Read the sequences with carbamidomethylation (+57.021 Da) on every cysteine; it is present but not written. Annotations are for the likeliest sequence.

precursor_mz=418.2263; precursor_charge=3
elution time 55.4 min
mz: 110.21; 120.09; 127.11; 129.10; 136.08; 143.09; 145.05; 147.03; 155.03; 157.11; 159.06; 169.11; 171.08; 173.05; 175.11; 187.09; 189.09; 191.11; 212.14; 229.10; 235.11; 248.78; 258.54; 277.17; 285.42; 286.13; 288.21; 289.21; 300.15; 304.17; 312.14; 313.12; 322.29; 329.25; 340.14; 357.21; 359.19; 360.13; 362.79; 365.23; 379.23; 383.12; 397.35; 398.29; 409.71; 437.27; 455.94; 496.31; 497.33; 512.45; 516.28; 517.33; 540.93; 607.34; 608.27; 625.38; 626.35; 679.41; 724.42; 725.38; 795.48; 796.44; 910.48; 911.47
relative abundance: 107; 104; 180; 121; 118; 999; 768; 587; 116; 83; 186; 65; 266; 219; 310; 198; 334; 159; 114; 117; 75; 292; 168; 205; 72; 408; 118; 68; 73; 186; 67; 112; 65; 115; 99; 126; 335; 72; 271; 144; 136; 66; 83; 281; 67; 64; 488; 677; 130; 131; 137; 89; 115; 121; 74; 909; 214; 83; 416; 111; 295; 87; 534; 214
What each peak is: 175.11 -> y1 +R | 288.21 -> y2 +L | 359.19 -> y3 +A | 496.31 -> y4 +H | 248.78 -> y4 2+ | 625.38 -> y5 +E | 724.42 -> y6 +V | 362.79 -> y6 2+ | 795.48 -> y7 +A | 398.29 -> y7 2+ | 910.48 -> y8 +D | 455.94 -> y8 2+ | 512.45 -> y9 2+ +I | 540.93 -> y10 2+ +G | 173.05 -> b2 +AT | 379.23 -> b8 2+ | 157.11 -> y1-H2O | 607.34 -> y5-H2O | 155.03 -> b2-H2O | 212.14 -> b3-H2O | 145.05 -> a2 | 110.21 -> immonium H | 360.13 -> y3 isotope | 497.33 -> y4 isotope | 626.35 -> y5 isotope | 725.38 -> y6 isotope | 796.44 -> y7 isotope | 911.47 -> y8 isotope
Rank 1: ATGIDAVEHALR
Chance of being right: 0.99
Elemental formula: C53H89N17O18
Precursor error: -0.1 ppm
Explained intensity: 56%
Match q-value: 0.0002
Observed mass: 1251.657 Da
Order not shown by the fragments: A1-T2

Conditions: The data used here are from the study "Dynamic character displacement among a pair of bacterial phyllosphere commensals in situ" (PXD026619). Organisms in this study: Rhizobium sp. Leaf68 and Sphingomonas sp. Leaf257. Digestion of the proteins employed trypsin. Mass spectrometer Orbitrap Fusion, fragmentation HCD. Fragment m/z values are accurate only to about 0.5.